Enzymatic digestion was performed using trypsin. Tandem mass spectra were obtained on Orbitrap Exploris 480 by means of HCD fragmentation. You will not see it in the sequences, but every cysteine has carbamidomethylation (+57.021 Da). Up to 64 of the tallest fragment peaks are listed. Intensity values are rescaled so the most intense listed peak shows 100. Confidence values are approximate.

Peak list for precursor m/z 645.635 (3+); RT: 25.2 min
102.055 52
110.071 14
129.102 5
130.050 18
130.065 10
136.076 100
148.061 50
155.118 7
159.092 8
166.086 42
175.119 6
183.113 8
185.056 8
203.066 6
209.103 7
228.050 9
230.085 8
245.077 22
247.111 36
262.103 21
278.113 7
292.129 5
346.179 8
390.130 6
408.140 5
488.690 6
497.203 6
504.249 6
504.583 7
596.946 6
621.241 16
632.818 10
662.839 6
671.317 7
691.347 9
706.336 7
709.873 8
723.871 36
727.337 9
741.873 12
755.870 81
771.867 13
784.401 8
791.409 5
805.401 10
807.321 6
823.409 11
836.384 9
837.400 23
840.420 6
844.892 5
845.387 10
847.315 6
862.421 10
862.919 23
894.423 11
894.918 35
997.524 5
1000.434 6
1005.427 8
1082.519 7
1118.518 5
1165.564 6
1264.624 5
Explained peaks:
ion	m/z
y1	148.061
y2	262.103
y15(2+)	844.892
b2	247.111
b3	346.179
b6	671.317
b7	784.401
b9	997.524
b12(2+)	662.839
b13(2+)	691.347
b14(2+)	755.870
b15(2+)	837.400
b16(2+)	894.423
y1-18	130.050
y2-17	245.077
y3-17	408.140
y15-17(2+)	836.384
b2-64	183.113
b8-18	823.409
int(YN)	278.113
E immonium	102.055
H immonium	110.071
Y immonium	136.076
y15(2+) isotope	845.387
Matches:
1) VM[Oxidation]VTSHLGRPTEGEYNE, 99%
Mods: oxidation on M2; Calculated monoisotopic mass: 1933.8840 Da; Intensity explained: 56%; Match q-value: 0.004; Precursor neutral mass: 1933.883 Da; Specificity: one end was not made by the enzyme; Residues the ladder does not order: V1-M2, T4-H6, G8-R9, P10-E12